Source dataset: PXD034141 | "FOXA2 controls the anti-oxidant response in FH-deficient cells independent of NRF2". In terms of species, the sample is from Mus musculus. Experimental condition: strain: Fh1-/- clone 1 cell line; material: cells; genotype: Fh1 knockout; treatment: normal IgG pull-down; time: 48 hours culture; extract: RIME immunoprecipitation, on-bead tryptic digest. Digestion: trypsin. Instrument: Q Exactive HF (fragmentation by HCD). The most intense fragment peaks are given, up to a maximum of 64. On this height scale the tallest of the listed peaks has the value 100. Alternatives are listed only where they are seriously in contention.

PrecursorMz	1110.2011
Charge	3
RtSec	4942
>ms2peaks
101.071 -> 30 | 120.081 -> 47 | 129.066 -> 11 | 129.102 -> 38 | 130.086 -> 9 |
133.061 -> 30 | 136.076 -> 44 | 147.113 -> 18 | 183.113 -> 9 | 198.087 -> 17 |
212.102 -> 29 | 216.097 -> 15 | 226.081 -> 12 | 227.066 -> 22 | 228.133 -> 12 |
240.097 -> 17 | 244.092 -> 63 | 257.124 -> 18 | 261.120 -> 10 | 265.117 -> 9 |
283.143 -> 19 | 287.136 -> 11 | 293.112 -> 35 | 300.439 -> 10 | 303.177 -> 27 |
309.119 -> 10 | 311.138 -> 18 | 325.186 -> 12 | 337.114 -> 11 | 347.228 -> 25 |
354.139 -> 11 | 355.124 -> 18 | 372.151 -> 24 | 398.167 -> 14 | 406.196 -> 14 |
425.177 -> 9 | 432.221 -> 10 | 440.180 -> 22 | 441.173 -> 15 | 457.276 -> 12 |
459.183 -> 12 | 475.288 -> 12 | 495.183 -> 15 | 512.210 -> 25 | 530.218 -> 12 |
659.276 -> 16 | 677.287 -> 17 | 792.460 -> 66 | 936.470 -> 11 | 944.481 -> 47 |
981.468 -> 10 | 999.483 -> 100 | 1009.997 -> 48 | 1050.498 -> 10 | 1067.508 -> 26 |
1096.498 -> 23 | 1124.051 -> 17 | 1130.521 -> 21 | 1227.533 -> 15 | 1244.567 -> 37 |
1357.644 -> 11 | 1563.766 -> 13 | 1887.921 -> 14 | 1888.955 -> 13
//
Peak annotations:
147.113	y1 +K
347.228	y3 +SL
475.288	y4 +Q
792.460	y7 +GFI
1563.766	y13
1887.921	y16 +PNL
944.481	y16^2+
1009.997	y17^2+ +M
1067.508	y18^2+ +N[+0.9840]
1124.051	y19^2+ +L
244.092	b2 +DQ
372.151	b3 +Q
459.183	b4 +S
530.218	b5 +A
677.287	b6 +F
129.102	y1-H2O
130.086	y1-NH3
457.276	y4-H2O
226.081	b2-H2O
227.066	b2-NH3
354.139	b3-H2O
355.124	b3-NH3
441.173	b4-H2O
512.210	b5-H2O
659.276	b6-H2O
216.097	a2
212.102	internal PN
228.133	internal NL
257.124	internal QQ
265.117	internal YE-CO
283.143	internal FY-CO
287.136	internal QSA
293.112	internal YE
311.138	internal FY
325.186	internal PNL
406.196	internal YEI
440.180	internal FYE
101.071	imm(Q)
120.081	imm(F)
136.076	imm(Y)
Best candidate: DQQSAFYEILN[+0.9840]MPNLNEEQRN[+0.9840]GFIQSLK
Chance of being right: 0.90
Mass error: +2.9 ppm
Bond coverage: 14 of 27
Protein: Immunoglobulin G-binding protein A (spa, P38507)
Stretches of unproven order: D1-Q2, Y7-I9, P13-L15, N16-N21, G22-I24, S26-L27